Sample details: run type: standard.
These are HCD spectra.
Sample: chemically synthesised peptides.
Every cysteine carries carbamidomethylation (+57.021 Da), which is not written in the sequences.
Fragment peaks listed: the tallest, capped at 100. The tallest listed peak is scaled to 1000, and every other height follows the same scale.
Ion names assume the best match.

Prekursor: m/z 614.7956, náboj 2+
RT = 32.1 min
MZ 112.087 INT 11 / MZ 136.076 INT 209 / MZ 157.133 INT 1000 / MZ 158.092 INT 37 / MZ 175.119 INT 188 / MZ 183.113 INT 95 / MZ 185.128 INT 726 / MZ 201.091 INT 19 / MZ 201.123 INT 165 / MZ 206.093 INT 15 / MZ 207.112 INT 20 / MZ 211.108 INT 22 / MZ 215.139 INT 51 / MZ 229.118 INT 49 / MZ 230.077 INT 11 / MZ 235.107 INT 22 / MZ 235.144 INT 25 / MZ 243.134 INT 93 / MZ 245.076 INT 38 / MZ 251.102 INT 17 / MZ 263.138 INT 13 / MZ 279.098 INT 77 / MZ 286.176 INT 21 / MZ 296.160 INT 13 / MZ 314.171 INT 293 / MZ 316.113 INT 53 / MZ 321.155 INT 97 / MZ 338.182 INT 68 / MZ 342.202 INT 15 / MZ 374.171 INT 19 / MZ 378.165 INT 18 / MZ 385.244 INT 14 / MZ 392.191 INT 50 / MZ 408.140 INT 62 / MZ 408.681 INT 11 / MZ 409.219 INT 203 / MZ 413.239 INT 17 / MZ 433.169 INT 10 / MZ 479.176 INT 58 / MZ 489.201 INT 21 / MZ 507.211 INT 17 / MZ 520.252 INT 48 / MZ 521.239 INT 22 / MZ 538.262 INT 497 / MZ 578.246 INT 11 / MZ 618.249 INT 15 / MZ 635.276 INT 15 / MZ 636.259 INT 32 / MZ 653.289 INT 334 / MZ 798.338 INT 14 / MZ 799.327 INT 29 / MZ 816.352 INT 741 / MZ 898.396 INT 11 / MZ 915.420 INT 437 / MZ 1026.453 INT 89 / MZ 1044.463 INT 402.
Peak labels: 112.09 -> imm. R-NH3 | 136.08 -> imm. Y | 157.13 -> a2+ | 158.09 -> y1-NH3+ | 175.12 -> y1+ | 185.13 -> b2+ | 201.12 -> internal-EV-CO | 207.11 -> internal-AY-CO | 211.11 -> internal-EV-H2O | 215.14 -> internal-LE-CO | 229.12 -> internal-EV | 235.11 -> internal-AY | 235.14 -> internal-VY-CO | 243.13 -> internal-LE | 245.08 -> internal-DE | 251.10 -> internal-YD-CO | 263.14 -> internal-VY | 279.10 -> internal-YD | 286.18 -> a3+ | 296.16 -> b3-H2O+ | 314.17 -> b3+ | 316.11 -> internal-DEA | 321.16 -> y2-NH3+ | 338.18 -> y2+ | 342.20 -> internal-LEV | 378.17 -> internal-VYD | 385.24 -> a4+ | 392.19 -> y3-NH3+ | 408.14 -> internal-YDE | 408.68 -> y6++ | 409.22 -> y3+ | 413.24 -> b4+ | 479.18 -> internal-YDEA | 507.21 -> internal-EVYD | 520.25 -> y4-H2O+ | 521.24 -> y4-NH3+ | 538.26 -> y4+ | 635.28 -> y5-H2O+ | 636.26 -> y5-NH3+ | 653.29 -> y5+ | 798.34 -> y6-H2O+ | 799.33 -> y6-NH3+ | 816.35 -> y6+ | 898.40 -> y7-NH3+ | 915.42 -> y7+ | 1026.45 -> y8-H2O+ | 1044.46 -> y8+
Candidate peptides:
* ALEVYDEAYR (very strong, 99%)
Modifications: none | Precursor error: -0.4 ppm | Backbone bonds with an ion: 8 of 9 | Order not shown by the fragments: A1-L2